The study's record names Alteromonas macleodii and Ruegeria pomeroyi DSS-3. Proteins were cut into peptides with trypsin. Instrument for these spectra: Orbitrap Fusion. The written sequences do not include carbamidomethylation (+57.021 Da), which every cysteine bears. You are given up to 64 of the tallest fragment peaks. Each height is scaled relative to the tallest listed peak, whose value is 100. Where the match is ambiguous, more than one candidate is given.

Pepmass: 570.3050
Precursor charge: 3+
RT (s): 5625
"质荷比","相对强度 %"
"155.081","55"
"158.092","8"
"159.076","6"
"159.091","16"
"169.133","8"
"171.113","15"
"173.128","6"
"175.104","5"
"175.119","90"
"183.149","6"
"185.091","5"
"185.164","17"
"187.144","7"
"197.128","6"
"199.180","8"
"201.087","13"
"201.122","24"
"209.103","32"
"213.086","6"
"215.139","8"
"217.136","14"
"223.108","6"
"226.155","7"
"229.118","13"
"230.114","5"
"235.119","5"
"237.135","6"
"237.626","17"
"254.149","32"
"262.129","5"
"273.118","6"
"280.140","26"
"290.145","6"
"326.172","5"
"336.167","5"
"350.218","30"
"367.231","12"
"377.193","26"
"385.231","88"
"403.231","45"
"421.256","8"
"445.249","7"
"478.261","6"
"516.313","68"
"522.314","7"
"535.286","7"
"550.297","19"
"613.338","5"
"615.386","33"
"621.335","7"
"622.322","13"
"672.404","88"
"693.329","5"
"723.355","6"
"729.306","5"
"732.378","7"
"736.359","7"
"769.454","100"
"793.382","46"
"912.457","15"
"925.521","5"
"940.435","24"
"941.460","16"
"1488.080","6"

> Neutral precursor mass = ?
Using (m/z − 1.00728) × 3, the mass is 1707.893 Da.

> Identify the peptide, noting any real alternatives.
LVHAEADGFPGVIIDR [99%]

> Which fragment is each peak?
y1 +R = 175.119; y2 +D = 290.145; y3 +I = 403.231; y4 +I = 516.313; y5 +V = 615.386; y6 +G = 672.404; y7 +P = 769.454; y7(2+) = 385.231; b3 +LVH = 350.218; b4 +A = 421.256; b5 +E = 550.297; b6 +A = 621.335; b7 +D = 736.359; b8 +G = 793.382; y1-17 = 158.092; y2-17 = 273.118; a2 = 185.164; PG internal = 155.081; AE internal = 201.087; ID-28 internal = 201.122; HA internal = 209.103; ID internal = 229.118; VH internal = 237.135; PGV internal = 254.149; PGVI internal = 367.231